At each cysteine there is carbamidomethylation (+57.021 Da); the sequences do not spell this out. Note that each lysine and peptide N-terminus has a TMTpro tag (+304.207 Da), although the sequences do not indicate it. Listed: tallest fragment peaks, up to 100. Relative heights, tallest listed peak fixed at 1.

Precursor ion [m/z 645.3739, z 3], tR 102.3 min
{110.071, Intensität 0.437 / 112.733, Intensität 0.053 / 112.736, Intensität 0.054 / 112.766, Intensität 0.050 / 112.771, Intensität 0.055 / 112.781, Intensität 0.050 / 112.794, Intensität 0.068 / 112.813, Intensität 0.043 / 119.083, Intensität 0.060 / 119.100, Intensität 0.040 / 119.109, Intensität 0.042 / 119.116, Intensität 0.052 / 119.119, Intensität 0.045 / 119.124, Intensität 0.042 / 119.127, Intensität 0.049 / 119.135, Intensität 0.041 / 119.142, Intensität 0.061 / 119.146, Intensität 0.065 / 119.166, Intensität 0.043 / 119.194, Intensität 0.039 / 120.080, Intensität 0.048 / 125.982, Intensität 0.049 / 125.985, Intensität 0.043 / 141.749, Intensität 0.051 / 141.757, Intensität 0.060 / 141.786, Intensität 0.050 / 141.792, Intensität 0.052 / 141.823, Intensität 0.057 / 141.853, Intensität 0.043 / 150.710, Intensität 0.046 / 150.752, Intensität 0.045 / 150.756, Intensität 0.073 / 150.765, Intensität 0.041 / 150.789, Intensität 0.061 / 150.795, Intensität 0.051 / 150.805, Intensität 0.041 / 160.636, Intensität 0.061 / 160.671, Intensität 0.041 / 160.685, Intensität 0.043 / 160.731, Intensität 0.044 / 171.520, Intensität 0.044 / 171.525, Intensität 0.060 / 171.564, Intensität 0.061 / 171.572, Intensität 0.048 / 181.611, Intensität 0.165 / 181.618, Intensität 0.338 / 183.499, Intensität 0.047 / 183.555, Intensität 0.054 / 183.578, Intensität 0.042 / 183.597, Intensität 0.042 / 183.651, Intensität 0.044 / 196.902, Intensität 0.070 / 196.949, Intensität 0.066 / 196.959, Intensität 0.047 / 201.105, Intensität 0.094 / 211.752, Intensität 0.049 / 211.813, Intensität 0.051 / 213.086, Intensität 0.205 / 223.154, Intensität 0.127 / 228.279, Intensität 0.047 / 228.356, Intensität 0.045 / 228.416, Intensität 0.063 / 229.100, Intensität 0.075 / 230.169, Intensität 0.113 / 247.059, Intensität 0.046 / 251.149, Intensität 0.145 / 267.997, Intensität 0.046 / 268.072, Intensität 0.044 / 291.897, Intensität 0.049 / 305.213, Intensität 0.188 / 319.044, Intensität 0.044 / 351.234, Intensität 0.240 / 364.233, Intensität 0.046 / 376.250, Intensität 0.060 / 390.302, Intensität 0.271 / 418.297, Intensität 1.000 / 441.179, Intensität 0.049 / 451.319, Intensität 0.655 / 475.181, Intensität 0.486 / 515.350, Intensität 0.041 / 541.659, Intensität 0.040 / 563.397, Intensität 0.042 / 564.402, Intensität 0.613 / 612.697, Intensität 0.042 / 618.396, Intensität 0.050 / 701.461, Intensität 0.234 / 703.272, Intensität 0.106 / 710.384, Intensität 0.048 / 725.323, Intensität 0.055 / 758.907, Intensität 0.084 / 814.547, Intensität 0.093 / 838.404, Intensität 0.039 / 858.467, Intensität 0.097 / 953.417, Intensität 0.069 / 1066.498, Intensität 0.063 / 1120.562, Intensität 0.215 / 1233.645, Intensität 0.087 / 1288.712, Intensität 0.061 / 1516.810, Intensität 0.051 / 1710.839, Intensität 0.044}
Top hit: IPMPDFDLHLK - confident
Modified residues: only the fixed ones
Molecular formula: C78[13C]14H146N16[15N]4O22S
Matched intensity: 59%
Cleavages seen: 8 of 10
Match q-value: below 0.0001
Protein: Neuroblast differentiation-associated protein AHNAK (AHNAK, Q09666)
Protein's organism: Homo sapiens
Residues whose order the peaks leave open: P4-D5, F6-D7
What each peak is:
* 451.319 = y1
* 564.402 = y2
* 701.461 = y3
* 351.234 = y3++
* 814.547 = y4
* 1288.712 = y8
* 710.384 = y9++
* 1516.810 = y10
* 758.907 = y10++
* 418.297 = b1
* 515.350 = b2
* 858.467 = b5
* 1120.562 = b7
* 1233.645 = b8
* 390.302 = a1
* 618.396 = a3
* 201.105 = PM-CO internal
* 213.086 = PD internal
* 223.154 = LH-CO internal
* 229.100 = PM internal
* 251.149 = LH internal
* 364.233 = LHL internal
* 441.179 = PMPD internal
* 475.181 = PDFD internal
* 703.272 = PMPDFD internal
* 725.323 = PDFDLH internal
* 110.071 = Imm-H
* 120.080 = Imm-F
* 305.213 = whole tag

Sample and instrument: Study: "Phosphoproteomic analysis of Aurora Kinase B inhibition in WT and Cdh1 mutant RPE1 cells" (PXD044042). Sample source (organism): Homo sapiens. Sample conditions: strain: RPE1; material: cells; tmt mix: wild type and Cdh1 mutant, barasertib and untreated. The proteins had been digested by trypsin. Mass spectrometer: Orbitrap Eclipse. Fragmentation method: HCD.